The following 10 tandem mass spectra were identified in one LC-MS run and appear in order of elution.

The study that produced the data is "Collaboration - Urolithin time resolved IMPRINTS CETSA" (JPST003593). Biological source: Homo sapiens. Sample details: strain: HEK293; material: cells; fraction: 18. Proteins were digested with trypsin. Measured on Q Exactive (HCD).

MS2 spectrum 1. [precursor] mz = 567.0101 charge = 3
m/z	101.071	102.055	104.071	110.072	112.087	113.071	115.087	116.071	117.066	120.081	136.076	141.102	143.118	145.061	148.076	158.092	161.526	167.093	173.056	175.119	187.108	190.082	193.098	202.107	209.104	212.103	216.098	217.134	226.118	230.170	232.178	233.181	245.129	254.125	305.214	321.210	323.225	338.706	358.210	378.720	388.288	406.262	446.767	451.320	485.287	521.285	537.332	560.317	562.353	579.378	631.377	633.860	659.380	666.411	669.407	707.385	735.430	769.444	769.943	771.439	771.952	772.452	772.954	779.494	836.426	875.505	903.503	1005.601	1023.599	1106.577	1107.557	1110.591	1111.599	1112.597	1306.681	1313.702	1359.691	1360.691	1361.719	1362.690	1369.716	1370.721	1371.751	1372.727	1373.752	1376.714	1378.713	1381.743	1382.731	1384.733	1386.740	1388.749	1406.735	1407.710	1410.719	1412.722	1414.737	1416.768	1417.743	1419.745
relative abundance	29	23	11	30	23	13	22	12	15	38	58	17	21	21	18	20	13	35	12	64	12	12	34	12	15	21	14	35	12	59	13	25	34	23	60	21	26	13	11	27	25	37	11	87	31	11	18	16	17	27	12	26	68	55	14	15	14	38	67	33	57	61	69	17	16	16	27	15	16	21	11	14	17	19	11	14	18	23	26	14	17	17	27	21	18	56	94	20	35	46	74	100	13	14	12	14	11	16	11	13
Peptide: (+304.21)-TNRPFISQK(+304.21), 99%
Modified residues: a TMTpro tag on the N-terminus and a TMTpro tag on K9
Formula: C64[13C]14H129N17[15N]4O20
Matched intensity: 20%
Backbone bonds with an ion: 6 of 8
Observed mass: 1698.008 Da
Annotation:
* 101.071 = imm. Q
* 112.087 = imm. R-NH3
* 120.081 = imm. F
* 305.214 = whole tag
* 338.706 = b3++
* 378.720 = b4-NH3++
* 406.262 = b1
* 451.320 = y1
* 562.353 = y2-NH3
* 579.378 = y2
* 659.380 = b3-NH3
* 666.411 = y3
* 779.494 = y4
* 903.503 = b5-NH3
* 1005.601 = y6-H2O

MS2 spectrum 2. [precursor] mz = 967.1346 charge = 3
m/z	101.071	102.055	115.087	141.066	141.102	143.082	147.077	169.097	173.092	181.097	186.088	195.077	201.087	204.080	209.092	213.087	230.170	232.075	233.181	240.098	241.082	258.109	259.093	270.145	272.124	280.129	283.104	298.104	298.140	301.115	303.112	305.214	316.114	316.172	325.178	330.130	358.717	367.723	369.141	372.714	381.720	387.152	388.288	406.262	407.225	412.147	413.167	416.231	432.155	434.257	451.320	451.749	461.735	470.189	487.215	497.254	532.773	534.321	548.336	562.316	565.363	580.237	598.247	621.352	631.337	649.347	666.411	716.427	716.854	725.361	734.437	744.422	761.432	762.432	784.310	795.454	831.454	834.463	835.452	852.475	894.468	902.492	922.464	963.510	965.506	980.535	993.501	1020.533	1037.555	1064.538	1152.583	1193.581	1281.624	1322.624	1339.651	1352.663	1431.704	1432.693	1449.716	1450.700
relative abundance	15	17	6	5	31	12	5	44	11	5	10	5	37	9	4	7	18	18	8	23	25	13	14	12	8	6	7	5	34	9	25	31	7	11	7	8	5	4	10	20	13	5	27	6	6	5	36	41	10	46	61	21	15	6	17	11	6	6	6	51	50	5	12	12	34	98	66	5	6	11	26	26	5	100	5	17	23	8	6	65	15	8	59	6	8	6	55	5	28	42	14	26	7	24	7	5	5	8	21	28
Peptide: (+304.21)-EQSIC(+57.02)AAEEQPAEDGQGETNK(+304.21), 99%
Modified residues: a TMTpro tag on the N-terminus, carbamidomethylation on C5 and a TMTpro tag on K21
Formula: C106[13C]14H193N29[15N]4O47S
Matched intensity: 80%
Backbone bonds with an ion: 20 of 20
Observed mass: 2898.382 Da
Annotation:
* 101.071 = imm. Q
* 102.055 = imm. E
* 115.087 = int AA-CO
* 141.102 = int PA-CO
* 143.082 = int AA
* 169.097 = int PA
* 173.092 = int AE-CO
* 186.088 = int GQ
* 201.087 = int AE
* 204.080 = int C(+57.02)A-CO
* 232.075 = int C(+57.02)A
* 240.098 = int EQ-H2O
* 241.082 = int EE-H2O
* 258.109 = int EQ
* 259.093 = int EE
* 272.124 = int AAE
* 280.129 = int PAE-H2O
* 298.104 = int AED-H2O
* 298.140 = int PAE
* 301.115 = int DGQ
* 303.112 = int C(+57.02)AA
* 305.214 = whole tag
* 316.114 = int AED
* 330.130 = int AEE
* 369.141 = int EEQ-H2O
* 387.152 = int EEQ
* 406.262 = a1
* 413.167 = int PAED
* 432.155 = int C(+57.02)AAE
* 434.257 = b1
* 451.320 = y1
* 470.189 = int PAEDG
* 534.321 = a2
* 548.336 = y2-NH3
* 562.316 = b2
* 565.363 = y2
* 598.247 = int PAEDGQ
* 621.352 = a3
* 631.337 = b3-H2O
* 649.347 = b3
* 666.411 = y3
* 716.854 = y11-NH3++
* 725.361 = y11++
* 734.437 = a4
* 744.422 = b4-H2O
* 762.432 = b4
* 795.454 = y4
* 834.463 = y5-H2O
* 835.452 = y5-NH3
* 852.475 = y5
* 894.468 = a5
* 922.464 = b5
* 963.510 = y6-NH3
* 965.506 = a6
* 980.535 = y6
* 993.501 = b6
* 1020.533 = y7-NH3
* 1037.555 = y7
* 1064.538 = b7
* 1152.583 = y8
* 1193.581 = b8
* 1281.624 = y9
* 1322.624 = b9
* 1352.663 = y10
* 1431.704 = y11-H2O
* 1449.716 = y11

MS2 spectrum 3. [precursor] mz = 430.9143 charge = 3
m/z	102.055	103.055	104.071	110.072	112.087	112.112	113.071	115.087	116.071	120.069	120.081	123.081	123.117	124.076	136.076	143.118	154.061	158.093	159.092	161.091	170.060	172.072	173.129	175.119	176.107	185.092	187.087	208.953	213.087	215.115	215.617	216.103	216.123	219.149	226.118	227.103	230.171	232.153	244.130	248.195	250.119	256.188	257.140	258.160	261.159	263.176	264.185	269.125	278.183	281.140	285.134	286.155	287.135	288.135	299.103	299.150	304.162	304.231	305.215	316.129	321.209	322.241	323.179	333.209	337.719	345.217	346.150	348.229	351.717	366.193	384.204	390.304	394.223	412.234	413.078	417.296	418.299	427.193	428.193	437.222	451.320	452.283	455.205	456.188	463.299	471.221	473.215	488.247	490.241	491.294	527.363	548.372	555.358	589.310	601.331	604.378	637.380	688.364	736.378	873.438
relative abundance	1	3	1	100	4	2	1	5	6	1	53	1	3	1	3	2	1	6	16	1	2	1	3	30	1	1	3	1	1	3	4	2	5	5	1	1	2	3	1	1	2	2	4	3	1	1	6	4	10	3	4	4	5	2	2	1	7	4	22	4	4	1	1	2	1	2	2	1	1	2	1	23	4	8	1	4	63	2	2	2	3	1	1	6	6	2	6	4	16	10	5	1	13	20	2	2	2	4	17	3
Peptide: (+304.21)-LHFVWER, 99%
Modified residues: a TMTpro tag on the N-terminus
Formula: C56[13C]7H92N14[15N]2O13
Matched intensity: 70%
Backbone bonds with an ion: 6 of 6
Observed mass: 1289.721 Da
Annotation:
* 102.055 = imm. E
* 110.072 = imm. H
* 112.087 = imm. R-NH3
* 120.081 = imm. F
* 158.093 = y1-NH3
* 159.092 = imm. W
* 175.119 = y1
* 257.140 = int HF-CO
* 278.183 = b2++
* 285.134 = int HF
* 286.155 = y2-H2O
* 287.135 = y2-NH3
* 288.135 = int WE-CO
* 304.162 = y2
* 305.215 = whole tag
* 316.129 = int WE
* 351.717 = b3++
* 384.204 = int HFV
* 390.304 = a1
* 418.299 = b1
* 437.222 = y6++
* 473.215 = y3-NH3
* 490.241 = y3
* 527.363 = a2
* 555.358 = b2
* 589.310 = y4
* 736.378 = y5
* 873.438 = y6

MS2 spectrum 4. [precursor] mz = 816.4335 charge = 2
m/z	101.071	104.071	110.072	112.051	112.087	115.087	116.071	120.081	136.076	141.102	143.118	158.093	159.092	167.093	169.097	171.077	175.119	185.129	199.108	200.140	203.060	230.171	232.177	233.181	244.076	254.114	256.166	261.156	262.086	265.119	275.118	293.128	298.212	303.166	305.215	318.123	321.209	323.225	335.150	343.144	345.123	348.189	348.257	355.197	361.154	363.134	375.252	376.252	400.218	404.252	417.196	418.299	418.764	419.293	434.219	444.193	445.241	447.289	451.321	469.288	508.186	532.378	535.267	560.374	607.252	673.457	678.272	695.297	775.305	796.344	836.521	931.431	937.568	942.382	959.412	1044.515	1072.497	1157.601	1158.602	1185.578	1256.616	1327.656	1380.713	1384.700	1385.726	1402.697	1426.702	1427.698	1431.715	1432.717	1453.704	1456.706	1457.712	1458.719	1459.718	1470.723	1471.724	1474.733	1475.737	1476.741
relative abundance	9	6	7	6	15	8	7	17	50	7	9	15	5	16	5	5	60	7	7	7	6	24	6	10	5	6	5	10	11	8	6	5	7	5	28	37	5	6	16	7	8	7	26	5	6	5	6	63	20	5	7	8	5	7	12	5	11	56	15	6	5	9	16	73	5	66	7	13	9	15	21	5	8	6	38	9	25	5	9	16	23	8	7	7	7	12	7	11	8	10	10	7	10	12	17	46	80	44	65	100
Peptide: (+304.21)-AALIYTC(+57.02)TVC(+57.02)R, 99%
Modified residues: a TMTpro tag on the N-terminus, carbamidomethylation on C7 and carbamidomethylation on C10
Formula: C64[13C]7H119N17[15N]2O20S2
Matched intensity: 49%
Backbone bonds with an ion: 10 of 10
Observed mass: 1630.852 Da
Annotation:
* 112.087 = imm. R-NH3
* 136.076 = imm. Y
* 158.093 = y1-NH3
* 175.119 = y1
* 185.129 = int AL
* 244.076 = int TC(+57.02)-H2O
* 262.086 = int TC(+57.02)
* 265.119 = int YT
* 298.212 = int ALI
* 305.215 = whole tag
* 318.123 = y2-NH3
* 335.150 = y2
* 343.144 = int C(+57.02)TV-H2O
* 345.123 = int TC(+57.02)T-H2O
* 348.257 = a1
* 361.154 = int C(+57.02)TV
* 363.134 = int TC(+57.02)T
* 376.252 = b1
* 417.196 = y3-NH3
* 419.293 = a2
* 434.219 = y3
* 447.289 = b2
* 532.378 = a3
* 535.267 = y4
* 560.374 = b3
* 673.457 = b4
* 678.272 = y5-NH3
* 695.297 = y5
* 796.344 = y6
* 836.521 = b5
* 937.568 = b6
* 942.382 = y7-NH3
* 959.412 = y7
* 1072.497 = y8
* 1185.578 = y9
* 1256.616 = y10

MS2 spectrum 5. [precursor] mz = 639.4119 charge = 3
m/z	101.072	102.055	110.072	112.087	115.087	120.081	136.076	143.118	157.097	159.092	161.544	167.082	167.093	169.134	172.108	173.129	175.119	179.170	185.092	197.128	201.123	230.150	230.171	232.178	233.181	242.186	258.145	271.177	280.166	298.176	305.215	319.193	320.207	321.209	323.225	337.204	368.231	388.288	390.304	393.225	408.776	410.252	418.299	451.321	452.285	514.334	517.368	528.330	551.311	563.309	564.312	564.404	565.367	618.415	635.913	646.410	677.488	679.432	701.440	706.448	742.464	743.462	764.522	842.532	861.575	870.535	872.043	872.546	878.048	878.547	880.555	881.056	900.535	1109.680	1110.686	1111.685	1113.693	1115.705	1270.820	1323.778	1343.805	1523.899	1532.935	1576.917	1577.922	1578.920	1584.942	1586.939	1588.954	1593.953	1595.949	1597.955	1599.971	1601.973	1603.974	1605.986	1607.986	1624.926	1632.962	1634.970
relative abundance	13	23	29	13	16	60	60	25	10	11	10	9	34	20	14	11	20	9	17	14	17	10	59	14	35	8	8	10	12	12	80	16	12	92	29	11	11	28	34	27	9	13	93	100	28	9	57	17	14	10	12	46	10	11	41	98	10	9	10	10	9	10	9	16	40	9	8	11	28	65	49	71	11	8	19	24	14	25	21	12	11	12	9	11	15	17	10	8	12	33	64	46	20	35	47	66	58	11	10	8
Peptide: (+304.21)-LVEPVGRPSILK(+304.21), 99%
Modified residues: a TMTpro tag on the N-terminus and a TMTpro tag on K12
Formula: C76[13C]14H156N18[15N]4O22
Matched intensity: 30%
Backbone bonds with an ion: 10 of 11
Observed mass: 1915.214 Da
Annotation:
* 102.055 = imm. E
* 112.087 = imm. R-NH3
* 280.166 = int PSI-H2O
* 298.176 = int PSI
* 305.215 = whole tag
* 390.304 = a1
* 410.252 = int PVGR
* 418.299 = b1
* 451.321 = y1
* 517.368 = b2
* 528.330 = b7++
* 564.404 = y2
* 618.415 = a3
* 635.913 = y9++
* 646.410 = b3
* 677.488 = y3
* 743.462 = b4
* 764.522 = y4
* 842.532 = b5
* 861.575 = y5
* 1270.820 = y9

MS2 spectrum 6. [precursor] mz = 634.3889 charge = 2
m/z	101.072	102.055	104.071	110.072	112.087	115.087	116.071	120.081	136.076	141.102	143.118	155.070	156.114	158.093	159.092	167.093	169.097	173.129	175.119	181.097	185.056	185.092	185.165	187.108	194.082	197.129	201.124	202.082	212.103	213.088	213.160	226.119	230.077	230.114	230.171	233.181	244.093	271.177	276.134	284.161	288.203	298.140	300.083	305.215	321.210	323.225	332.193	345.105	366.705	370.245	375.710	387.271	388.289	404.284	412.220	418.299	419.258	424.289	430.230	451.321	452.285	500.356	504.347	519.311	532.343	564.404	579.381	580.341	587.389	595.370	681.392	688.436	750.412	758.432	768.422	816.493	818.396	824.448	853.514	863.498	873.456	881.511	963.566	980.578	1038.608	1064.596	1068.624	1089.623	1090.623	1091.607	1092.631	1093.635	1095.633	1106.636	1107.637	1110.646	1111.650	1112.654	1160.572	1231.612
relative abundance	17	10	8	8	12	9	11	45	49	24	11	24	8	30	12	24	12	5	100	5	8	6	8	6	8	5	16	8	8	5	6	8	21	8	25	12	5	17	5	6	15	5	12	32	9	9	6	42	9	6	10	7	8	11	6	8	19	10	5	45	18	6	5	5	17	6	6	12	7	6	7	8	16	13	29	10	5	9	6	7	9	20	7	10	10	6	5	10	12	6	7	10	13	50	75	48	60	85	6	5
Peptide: (+304.21)-FQTSLVLR, 99%
Modified residues: a TMTpro tag on the N-terminus
Formula: C52[13C]7H99N13[15N]2O15
Matched intensity: 29%
Backbone bonds with an ion: 7 of 7
Observed mass: 1266.763 Da
Annotation:
* 101.072 = imm. Q
* 112.087 = imm. R-NH3
* 120.081 = imm. F
* 158.093 = y1-NH3
* 175.119 = y1
* 271.177 = y2-NH3
* 288.203 = y2
* 305.215 = whole tag
* 370.245 = y3-NH3
* 387.271 = y3
* 424.289 = a1
* 430.230 = int QTSL
* 452.285 = b1
* 500.356 = y4
* 580.341 = b2
* 587.389 = y5
* 681.392 = b3
* 688.436 = y6
* 750.412 = b4-H2O
* 768.422 = b4
* 816.493 = y7
* 853.514 = a5
* 863.498 = b5-H2O
* 881.511 = b5
* 980.578 = b6

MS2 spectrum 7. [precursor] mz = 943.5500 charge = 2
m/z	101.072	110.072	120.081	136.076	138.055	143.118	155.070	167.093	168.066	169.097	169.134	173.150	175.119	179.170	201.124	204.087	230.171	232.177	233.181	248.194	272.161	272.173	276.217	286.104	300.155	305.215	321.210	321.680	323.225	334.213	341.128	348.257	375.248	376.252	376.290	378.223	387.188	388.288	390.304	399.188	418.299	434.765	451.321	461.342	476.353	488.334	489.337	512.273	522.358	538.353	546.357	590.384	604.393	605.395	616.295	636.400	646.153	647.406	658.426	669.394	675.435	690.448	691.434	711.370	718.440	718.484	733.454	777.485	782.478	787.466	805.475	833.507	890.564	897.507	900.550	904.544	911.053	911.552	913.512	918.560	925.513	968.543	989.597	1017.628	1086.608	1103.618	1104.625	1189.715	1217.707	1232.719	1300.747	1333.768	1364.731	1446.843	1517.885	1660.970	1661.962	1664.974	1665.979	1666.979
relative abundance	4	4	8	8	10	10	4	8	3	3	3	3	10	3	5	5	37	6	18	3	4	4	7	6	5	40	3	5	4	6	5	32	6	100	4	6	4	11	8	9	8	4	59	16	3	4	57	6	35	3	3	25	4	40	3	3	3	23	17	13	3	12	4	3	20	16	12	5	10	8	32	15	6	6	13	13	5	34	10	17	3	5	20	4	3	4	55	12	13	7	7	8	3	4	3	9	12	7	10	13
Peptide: (+304.21)-AITGASLADIM(+15.99)AK(+304.21), 99%
Modified residues: a TMTpro tag on the N-terminus, oxidation on M11 and a TMTpro tag on K13
Formula: C70[13C]14H146N16[15N]4O25S
Matched intensity: 67%
Backbone bonds with an ion: 12 of 12
Observed mass: 1885.085 Da
Annotation:
* 201.124 = int SL
* 272.161 = int ITG
* 300.155 = int LAD
* 305.215 = whole tag
* 348.257 = a1
* 376.252 = b1
* 387.188 = int SLAD
* 451.321 = y1
* 461.342 = a2
* 489.337 = b2
* 522.358 = y2
* 590.384 = b3
* 605.395 = y3-CH4SO
* 647.406 = b4
* 669.394 = y3
* 690.448 = a5
* 718.440 = b5
* 718.484 = y4-CH4SO
* 777.485 = a6
* 782.478 = y4
* 787.466 = b6-H2O
* 805.475 = b6
* 833.507 = y5-CH4SO
* 890.564 = a7
* 897.507 = y5
* 900.550 = b7-H2O
* 904.544 = y6-CH4SO
* 911.552 = parent-CH4SO++
* 918.560 = b7
* 968.543 = y6
* 989.597 = b8
* 1017.628 = y7-CH4SO
* 1086.608 = b9-H2O
* 1104.625 = b9
* 1189.715 = a10
* 1217.707 = b10
* 1232.719 = y10-CH4SO
* 1300.747 = b11-CH4SO
* 1333.768 = y11-CH4SO
* 1446.843 = y12-CH4SO

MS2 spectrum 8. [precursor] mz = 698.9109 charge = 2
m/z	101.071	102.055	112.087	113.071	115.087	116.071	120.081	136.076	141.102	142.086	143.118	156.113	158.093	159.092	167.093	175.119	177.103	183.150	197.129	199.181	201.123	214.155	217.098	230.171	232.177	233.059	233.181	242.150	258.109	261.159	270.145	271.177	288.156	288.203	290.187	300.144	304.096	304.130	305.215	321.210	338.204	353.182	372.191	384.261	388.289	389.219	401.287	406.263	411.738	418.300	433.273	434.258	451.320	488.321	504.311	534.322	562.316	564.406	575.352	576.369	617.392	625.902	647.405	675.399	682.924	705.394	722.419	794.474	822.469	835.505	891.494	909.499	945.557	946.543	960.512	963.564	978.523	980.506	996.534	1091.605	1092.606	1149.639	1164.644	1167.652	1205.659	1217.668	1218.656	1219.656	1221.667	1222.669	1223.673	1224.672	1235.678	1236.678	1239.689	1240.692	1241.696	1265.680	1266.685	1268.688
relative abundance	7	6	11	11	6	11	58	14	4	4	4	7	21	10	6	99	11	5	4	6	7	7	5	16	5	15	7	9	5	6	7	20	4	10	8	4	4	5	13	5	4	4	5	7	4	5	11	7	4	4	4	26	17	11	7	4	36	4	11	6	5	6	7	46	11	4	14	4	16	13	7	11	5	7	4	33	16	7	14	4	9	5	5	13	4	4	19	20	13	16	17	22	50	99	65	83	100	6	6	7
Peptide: (+304.21)-EQLFSSLLR, 99%
Modified residues: a TMTpro tag on the N-terminus
Formula: C57[13C]7H106N14[15N]2O18
Matched intensity: 40%
Backbone bonds with an ion: 8 of 8
Observed mass: 1395.807 Da
Annotation:
* 101.071 = imm. Q
* 102.055 = imm. E
* 112.087 = imm. R-NH3
* 120.081 = imm. F
* 158.093 = y1-NH3
* 175.119 = y1
* 270.145 = int SSL-H2O
* 271.177 = y2-NH3
* 288.156 = int SSL
* 288.203 = y2
* 305.215 = whole tag
* 384.261 = y3-NH3
* 389.219 = int QLF
* 401.287 = y3
* 406.263 = a1
* 434.258 = b1
* 488.321 = y4
* 534.322 = a2
* 562.316 = b2
* 575.352 = y5
* 647.405 = a3
* 675.399 = b3
* 705.394 = y6-NH3
* 722.419 = y6
* 794.474 = a4
* 822.469 = b4
* 835.505 = y7
* 891.494 = b5-H2O
* 909.499 = b5
* 945.557 = y8-H2O
* 946.543 = y8-NH3
* 963.564 = y8
* 978.523 = b6-H2O
* 996.534 = b6
* 1091.605 = b7-H2O

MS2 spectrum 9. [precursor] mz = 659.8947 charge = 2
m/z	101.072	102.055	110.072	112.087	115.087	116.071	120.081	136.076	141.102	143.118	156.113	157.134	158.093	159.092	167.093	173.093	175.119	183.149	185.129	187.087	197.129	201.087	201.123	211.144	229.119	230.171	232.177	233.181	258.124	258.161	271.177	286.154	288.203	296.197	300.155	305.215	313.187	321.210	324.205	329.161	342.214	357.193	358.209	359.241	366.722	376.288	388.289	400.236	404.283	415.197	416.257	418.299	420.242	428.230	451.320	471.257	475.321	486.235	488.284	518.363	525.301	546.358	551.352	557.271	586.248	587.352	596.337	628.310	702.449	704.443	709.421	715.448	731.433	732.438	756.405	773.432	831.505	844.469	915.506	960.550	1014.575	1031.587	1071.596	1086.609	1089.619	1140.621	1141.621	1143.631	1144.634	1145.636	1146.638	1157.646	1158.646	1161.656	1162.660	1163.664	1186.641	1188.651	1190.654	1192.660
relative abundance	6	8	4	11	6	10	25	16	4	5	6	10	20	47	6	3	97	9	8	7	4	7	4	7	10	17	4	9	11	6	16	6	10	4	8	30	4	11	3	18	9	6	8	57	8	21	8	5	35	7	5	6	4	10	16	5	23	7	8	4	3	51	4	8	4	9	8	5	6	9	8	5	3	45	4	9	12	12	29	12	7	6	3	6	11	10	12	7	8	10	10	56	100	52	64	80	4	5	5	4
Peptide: (+304.21)-VAAWVEALR, 99%
Modified residues: a TMTpro tag on the N-terminus
Formula: C55[13C]7H100N14[15N]2O15
Matched intensity: 45%
Backbone bonds with an ion: 8 of 8
Observed mass: 1317.775 Da
Annotation:
* 102.055 = imm. E
* 112.087 = imm. R-NH3
* 158.093 = y1-NH3
* 159.092 = imm. W
* 175.119 = y1
* 271.177 = y2-NH3
* 288.203 = y2
* 300.155 = int VEA
* 305.215 = whole tag
* 329.161 = int AAW
* 342.214 = y3-NH3
* 357.193 = int AWV
* 359.241 = y3
* 376.288 = a1
* 404.283 = b1
* 415.197 = int WVE
* 428.230 = int AAWV
* 471.257 = y4-NH3
* 475.321 = b2
* 486.235 = int AWVE
* 488.284 = y4
* 518.363 = a3
* 546.358 = b3
* 587.352 = y5
* 704.443 = a4
* 732.438 = b4
* 756.405 = y6-NH3
* 773.432 = y6
* 831.505 = b5
* 844.469 = y7
* 915.506 = y8
* 960.550 = b6
* 1031.587 = b7

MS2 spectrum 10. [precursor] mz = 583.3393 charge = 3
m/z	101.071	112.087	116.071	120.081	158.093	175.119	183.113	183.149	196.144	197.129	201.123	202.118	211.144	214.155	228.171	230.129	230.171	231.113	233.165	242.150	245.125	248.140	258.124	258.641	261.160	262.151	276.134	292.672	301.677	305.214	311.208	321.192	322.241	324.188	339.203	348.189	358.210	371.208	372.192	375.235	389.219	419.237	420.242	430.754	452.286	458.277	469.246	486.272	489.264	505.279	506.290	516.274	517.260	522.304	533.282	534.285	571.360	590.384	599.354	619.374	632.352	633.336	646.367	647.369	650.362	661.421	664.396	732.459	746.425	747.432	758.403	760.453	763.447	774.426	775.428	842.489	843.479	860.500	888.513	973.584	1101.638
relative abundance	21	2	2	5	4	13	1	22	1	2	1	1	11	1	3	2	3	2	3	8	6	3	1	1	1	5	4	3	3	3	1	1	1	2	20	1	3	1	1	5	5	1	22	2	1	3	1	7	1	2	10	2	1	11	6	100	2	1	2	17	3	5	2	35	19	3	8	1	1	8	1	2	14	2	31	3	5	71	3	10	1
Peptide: (+304.21)-DNLQLPLQFLSR, 99%
Modified residues: a TMTpro tag on the N-terminus
Formula: C73[13C]7H131N19[15N]2O22
Matched intensity: 89%
Backbone bonds with an ion: 11 of 11
Observed mass: 1746.996 Da
Annotation:
* 101.071 = imm. Q
* 112.087 = imm. R-NH3
* 120.081 = imm. F
* 158.093 = y1-NH3
* 175.119 = y1
* 183.113 = int LS-H2O
* 183.149 = int LP-CO
* 201.123 = int LS
* 211.144 = int LP
* 214.155 = int LQ-CO
* 233.165 = int FL-CO
* 242.150 = int LQ
* 245.125 = y2-NH3
* 248.140 = int QF-CO
* 261.160 = int FL
* 262.151 = y2
* 276.134 = int QF
* 305.214 = whole tag
* 339.203 = int QLP
* 348.189 = int FLS
* 358.210 = y3-NH3
* 375.235 = y3
* 389.219 = int LQF
* 420.242 = b1
* 430.754 = y7++
* 452.286 = int LQLP
* 486.272 = int PLQF
* 505.279 = y4-NH3
* 506.290 = a2
* 516.274 = b2-H2O
* 517.260 = b2-NH3
* 522.304 = y4
* 534.285 = b2
* 599.354 = y10-NH3++
* 619.374 = a3
* 632.352 = y5-H2O
* 633.336 = y5-NH3
* 647.369 = b3
* 650.362 = y5
* 746.425 = y6-NH3
* 747.432 = a4
* 758.403 = b4-NH3
* 763.447 = y6
* 775.428 = b4
* 842.489 = y7-H2O
* 843.479 = y7-NH3
* 860.500 = y7
* 888.513 = b5
* 973.584 = y8
* 1101.638 = y9